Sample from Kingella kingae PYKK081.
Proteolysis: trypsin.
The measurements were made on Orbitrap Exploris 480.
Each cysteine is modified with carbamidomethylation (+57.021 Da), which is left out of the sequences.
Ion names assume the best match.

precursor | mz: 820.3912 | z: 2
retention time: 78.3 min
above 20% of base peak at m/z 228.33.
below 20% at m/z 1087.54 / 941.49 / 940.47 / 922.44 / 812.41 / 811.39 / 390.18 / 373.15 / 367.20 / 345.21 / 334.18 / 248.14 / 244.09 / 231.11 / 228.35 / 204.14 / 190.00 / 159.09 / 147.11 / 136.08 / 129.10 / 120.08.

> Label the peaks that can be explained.
y1 147.11, y2 204.14, y3 367.20, y8 812.41, y10 940.47, y11 1087.54, b3 390.18, y1-H2O 129.10, b3-NH3 373.15, a2 248.14, prec-H2O++ 811.39, immonium F 120.08, immonium Y 136.08

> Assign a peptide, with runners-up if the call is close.
1. QFNYFGASASLSYGK (confident)

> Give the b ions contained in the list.
b3.

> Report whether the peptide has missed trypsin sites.
Zero missed sites.

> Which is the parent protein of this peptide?
TPR repeat-containing protein NMB0313 (NCTC10529_01326, A0AAX2J3Y3), residues 396 to 410.

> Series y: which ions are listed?
y1, y2, y3, y8, y10 and y11.